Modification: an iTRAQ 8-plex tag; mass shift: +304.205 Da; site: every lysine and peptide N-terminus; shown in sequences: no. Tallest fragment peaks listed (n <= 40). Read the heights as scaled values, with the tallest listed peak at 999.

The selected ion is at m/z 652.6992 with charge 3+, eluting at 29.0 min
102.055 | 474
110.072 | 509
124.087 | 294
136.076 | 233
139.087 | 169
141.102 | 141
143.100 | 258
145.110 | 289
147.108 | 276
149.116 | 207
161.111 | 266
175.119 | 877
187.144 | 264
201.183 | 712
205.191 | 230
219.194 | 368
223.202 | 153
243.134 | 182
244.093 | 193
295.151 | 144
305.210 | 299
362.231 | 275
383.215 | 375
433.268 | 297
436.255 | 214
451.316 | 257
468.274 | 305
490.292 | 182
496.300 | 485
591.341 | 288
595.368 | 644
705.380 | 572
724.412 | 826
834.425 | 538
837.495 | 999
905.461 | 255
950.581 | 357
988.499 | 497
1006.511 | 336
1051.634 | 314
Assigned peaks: y1 +R = 175.12 | y3 +AH = 383.22 | y4 +L = 496.30 | y5 +V = 595.37 | y6 +E = 724.41 | y7 +I = 837.50 | y8 +I = 950.58 | y9 +T = 1051.63 | b1 +G = 362.23 | b2 +A = 433.27 | b3 +G = 490.29 | b4 +T = 591.34 | b5 +N = 705.38 | b6 +E = 834.43 | b7 +A = 905.46 | b8 +T = 1006.51 | y2-NH3 = 295.15 | b8-H2O = 988.50 | int IE = 243.13 | int NE = 244.09 | Imm-E = 102.06 | Imm-H = 110.07
Peptide call: GAGTNEATIIEVLAHR (99%)
Theoretical neutral mass: 1955.0743 Da
Precursor mass error: +0.8 ppm
Explained intensity: 66%
Taxon: Acanthochromis polyacanthus
Order not shown by the fragments: A14-H15

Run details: Sampled organism(s): Acanthochromis polyacanthus. The sample: material: whole brain; time: juvenile, 5 weeks old; extract: protein, tryptic peptides, SCX fractionated; mixed channels: control and elevated CO2 (short-term, long-term, inter-generational) for sensitive and tolerant parental phenotypes. Proteolysis was carried out with trypsin. Recorded on Q Exactive HF.